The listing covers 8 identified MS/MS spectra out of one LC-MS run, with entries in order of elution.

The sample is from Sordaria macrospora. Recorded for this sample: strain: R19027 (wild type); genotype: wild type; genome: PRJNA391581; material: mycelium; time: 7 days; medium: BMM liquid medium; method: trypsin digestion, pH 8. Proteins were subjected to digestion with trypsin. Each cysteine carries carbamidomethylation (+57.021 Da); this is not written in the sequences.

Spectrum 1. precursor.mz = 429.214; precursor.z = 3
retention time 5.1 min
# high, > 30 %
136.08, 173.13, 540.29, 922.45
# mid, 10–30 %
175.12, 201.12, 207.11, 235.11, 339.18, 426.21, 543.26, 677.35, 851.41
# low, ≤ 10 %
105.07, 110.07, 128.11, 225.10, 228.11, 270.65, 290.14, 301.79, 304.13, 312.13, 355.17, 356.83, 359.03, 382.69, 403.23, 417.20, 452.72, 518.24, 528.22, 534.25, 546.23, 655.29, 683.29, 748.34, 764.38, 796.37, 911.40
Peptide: SIYASSHHIDR (confidence 0.99)
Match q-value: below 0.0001
Species: Sordaria macrospora
Order taken from the database: S1-I2
Annotated peaks:
110.07 → Imm-H
136.08 → Imm-Y
173.13 → a_2
175.12 → y_1
201.12 → b_2
207.11 → YA-CO internal
225.10 → SH internal
235.11 → YA internal
270.65 → y_4 2+
290.14 → y_2
312.13 → SSH internal
339.18 → y_5 2+
382.69 → y_6 2+
403.23 → y_3
417.20 → y_7-H2O 2+
426.21 → y_7 2+
452.72 → y_8-H2O 2+
534.25 → y_9-H2O 2+
540.29 → y_4
543.26 → y_9 2+
677.35 → y_5
764.38 → y_6
851.41 → y_7
922.45 → y_8

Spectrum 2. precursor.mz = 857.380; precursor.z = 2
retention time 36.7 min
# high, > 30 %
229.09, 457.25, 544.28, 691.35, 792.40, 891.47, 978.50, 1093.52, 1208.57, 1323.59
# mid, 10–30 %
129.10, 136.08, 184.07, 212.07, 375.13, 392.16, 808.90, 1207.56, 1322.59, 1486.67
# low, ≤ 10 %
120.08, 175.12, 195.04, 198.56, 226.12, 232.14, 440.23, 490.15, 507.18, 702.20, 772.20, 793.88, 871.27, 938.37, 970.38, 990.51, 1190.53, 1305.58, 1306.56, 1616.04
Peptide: NNYDNDSVTFSPQGR (confidence 0.99)
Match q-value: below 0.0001
Species: Sordaria macrospora
Order taken from the database: P12-Q13
Annotated peaks:
120.08 → Imm-F
136.08 → Imm-Y
175.12 → y_1
212.07 → b_2-NH3
226.12 → PQ internal
229.09 → b_2
232.14 → y_2
375.13 → b_3-NH3
392.16 → b_3
440.23 → y_4-NH3
457.25 → y_4
490.15 → b_4-NH3
507.18 → b_4
544.28 → y_5
691.35 → y_6
792.40 → y_7
891.47 → y_8
978.50 → y_9
1093.52 → y_10
1190.53 → y_11-NH3
1207.56 → y_11
1305.58 → y_12-NH3
1322.59 → y_12

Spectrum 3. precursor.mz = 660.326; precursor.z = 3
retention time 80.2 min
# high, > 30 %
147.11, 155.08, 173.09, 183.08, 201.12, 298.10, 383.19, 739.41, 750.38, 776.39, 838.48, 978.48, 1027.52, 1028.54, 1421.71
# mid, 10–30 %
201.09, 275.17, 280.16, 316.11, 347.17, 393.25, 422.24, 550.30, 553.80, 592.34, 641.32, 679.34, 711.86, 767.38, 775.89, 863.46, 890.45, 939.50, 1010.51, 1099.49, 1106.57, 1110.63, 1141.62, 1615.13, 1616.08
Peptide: EADIESDLKDLAEQFQK (confidence 0.99)
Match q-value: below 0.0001
Species: Sordaria macrospora
Order taken from the database: E1-A2, S6-L8
Annotated peaks:
147.11 → y_1
173.09 → a_2
183.08 → b_2-H2O
201.09 → b_2
275.17 → y_2
298.10 → b_3-H2O
316.11 → b_3
422.24 → y_3
550.30 → y_4
553.80 → y_9 2+
679.34 → y_5
750.38 → y_6
767.38 → y_13-NH3 2+
775.89 → y_13 2+
863.46 → y_7
978.48 → y_8
1099.49 → b_10-NH3
1106.57 → y_9
1421.71 → y_12

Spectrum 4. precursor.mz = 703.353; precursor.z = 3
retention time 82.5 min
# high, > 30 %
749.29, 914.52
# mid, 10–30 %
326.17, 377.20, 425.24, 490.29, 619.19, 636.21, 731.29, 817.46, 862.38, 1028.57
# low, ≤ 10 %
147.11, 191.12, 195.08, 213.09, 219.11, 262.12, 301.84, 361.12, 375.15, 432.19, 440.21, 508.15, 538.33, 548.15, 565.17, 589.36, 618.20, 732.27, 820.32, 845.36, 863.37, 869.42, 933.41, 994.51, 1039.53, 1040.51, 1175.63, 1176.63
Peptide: QM[Oxidation]CEAILAFNPDLVITEK (confidence 0.99)
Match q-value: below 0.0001
Species: Sordaria macrospora
Order taken from the database: Q1-E4, D12-L13, T16-E17
Annotated peaks:
147.11 → y_1
191.12 → AF-CO internal
213.09 → PD internal
219.11 → AF internal
262.12 → FN internal
326.17 → PDL internal
361.12 → CEA internal
377.20 → y_3
425.24 → PDLV internal
440.21 → NPDL internal
490.29 → y_4
508.15 → M[Oxidation]CEA internal
538.33 → PDLVI internal
548.15 → b_4-NH3
565.17 → b_4
589.36 → y_5
618.20 → b_5-H2O
619.19 → b_5-NH3
636.21 → b_5
731.29 → b_6-H2O
732.27 → b_6-NH3
749.29 → b_6
817.46 → y_7
845.36 → b_7-NH3
862.38 → b_7
869.42 → b_8-CH4SO
914.52 → y_8
933.41 → b_8
1028.57 → y_9
1175.63 → y_10

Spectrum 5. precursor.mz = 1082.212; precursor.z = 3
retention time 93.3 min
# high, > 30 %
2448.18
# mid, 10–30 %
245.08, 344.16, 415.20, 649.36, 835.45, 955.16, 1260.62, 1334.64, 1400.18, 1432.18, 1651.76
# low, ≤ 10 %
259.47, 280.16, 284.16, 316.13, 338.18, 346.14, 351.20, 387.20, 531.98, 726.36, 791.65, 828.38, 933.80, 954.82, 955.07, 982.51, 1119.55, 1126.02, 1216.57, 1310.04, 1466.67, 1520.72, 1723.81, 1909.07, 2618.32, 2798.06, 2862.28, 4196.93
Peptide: SVPVPM[Oxidation]VAPTSQIQAAMWSQHFWPTLYR (confidence 0.90)
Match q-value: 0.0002
Species: Sordaria macrospora
Order taken from the database: S1-P3, V4-M6, V7-A8, P9-A16, S19-Q20, P24-L26, Y27-R28
Annotated peaks:
284.16 → b_3
338.18 → y_2
344.16 → VPM[Oxidation] internal
415.20 → PM[Oxidation]VA internal
649.36 → y_5
835.45 → y_6
982.51 → y_7
1119.55 → y_8
1334.64 → y_10
1520.72 → y_11
1651.76 → y_12
2448.18 → y_20
2618.32 → y_22

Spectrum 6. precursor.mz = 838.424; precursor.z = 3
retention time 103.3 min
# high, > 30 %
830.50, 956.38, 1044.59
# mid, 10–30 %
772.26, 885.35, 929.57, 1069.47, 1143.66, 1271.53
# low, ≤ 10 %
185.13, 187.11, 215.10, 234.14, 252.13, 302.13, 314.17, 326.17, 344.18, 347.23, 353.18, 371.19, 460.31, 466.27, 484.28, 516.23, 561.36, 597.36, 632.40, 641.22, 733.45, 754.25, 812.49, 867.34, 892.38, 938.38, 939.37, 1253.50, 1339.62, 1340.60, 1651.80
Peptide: M[Oxidation]SSFGDMIALSDVVDVPTATIISK (confidence 0.98)
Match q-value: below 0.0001
Species: Sordaria macrospora
Order taken from the database: M1-D6, S11-D12, S23-K24
Annotated peaks:
185.13 → IA internal
187.11 → DV-CO internal
215.10 → DV internal
234.14 → y_2
302.13 → SDV internal
314.17 → DVV internal
347.23 → y_3
371.19 → PTAT internal
460.31 → y_4
484.28 → PTATI internal
561.36 → y_5
597.36 → PTATII internal
632.40 → y_6
641.22 → b_6
733.45 → y_7
754.25 → b_7-H2O
772.26 → b_7
812.49 → y_8-H2O
830.50 → y_8
867.34 → b_8-H2O
885.35 → b_8
892.38 → b_9-CH4SO
929.57 → y_9
938.38 → b_9-H2O
956.38 → b_9
1044.59 → y_10
1069.47 → b_10
1143.66 → y_11
1271.53 → b_12

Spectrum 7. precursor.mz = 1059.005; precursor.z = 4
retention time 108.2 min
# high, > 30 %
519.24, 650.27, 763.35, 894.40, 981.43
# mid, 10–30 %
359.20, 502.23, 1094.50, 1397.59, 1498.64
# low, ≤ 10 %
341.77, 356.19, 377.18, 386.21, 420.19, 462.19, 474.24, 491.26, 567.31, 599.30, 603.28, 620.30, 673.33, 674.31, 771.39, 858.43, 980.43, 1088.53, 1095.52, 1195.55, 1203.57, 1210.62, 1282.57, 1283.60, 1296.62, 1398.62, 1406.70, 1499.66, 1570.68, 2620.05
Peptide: AAYNVTASSDPVIQELAEKDEATIFATDSTLSMLMCSPR (confidence 0.90)
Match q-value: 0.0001
Species: Sordaria macrospora
Order taken from the database: A1-N4, V5-T6, A7-D10, P11-S29, T30-L31, S37-R39
Annotated peaks:
359.20 → y_3
377.18 → YNV internal
420.19 → b_4
502.23 → b_5-NH3
519.24 → y_4
567.31 → PVIQE internal
603.28 → b_6-NH3
620.30 → b_6
650.27 → y_5
673.33 → b_7-H2O
674.31 → b_7-NH3
763.35 → y_6
894.40 → y_7
980.43 → b_10
981.43 → y_8
1195.55 → y_10

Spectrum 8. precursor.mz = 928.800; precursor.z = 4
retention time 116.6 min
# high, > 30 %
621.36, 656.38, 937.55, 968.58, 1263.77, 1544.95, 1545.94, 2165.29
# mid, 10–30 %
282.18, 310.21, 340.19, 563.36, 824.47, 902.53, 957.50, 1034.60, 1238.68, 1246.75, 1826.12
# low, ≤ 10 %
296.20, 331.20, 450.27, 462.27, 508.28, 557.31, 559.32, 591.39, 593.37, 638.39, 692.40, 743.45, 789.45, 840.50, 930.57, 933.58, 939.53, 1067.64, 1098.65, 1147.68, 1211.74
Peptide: EATPPPPPAVPALPIVPIEPALPAIPVVPEVALKPSK (confidence 0.90)
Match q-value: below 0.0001
Species: Sordaria macrospora
Order taken from the database: E1-V10, P11-L13, P14-V16, P17-E19, P20-L22, P23-I25, P26-V27, P29-K34, P35-K37
Annotated peaks:
282.18 → PAL internal
296.20 → PVV internal
310.21 → PIV internal
331.20 → y_3
340.19 → PIE internal
450.27 → PALPA internal
462.27 → PPPAV internal
508.28 → PIEPA internal
557.31 → PPPPPA internal
559.32 → PPPPAV internal
563.36 → PALPAI internal
591.39 → PALPIV internal
621.36 → PIEPAL internal
638.39 → PEVALK internal
957.50 → b_10
968.58 → y_9
1067.64 → y_10
1238.68 → b_13
1246.75 → y_12-NH3
1263.77 → y_12
1544.95 → y_15
1545.94 → y_15 isotope
1826.12 → y_18
2165.29 → y_21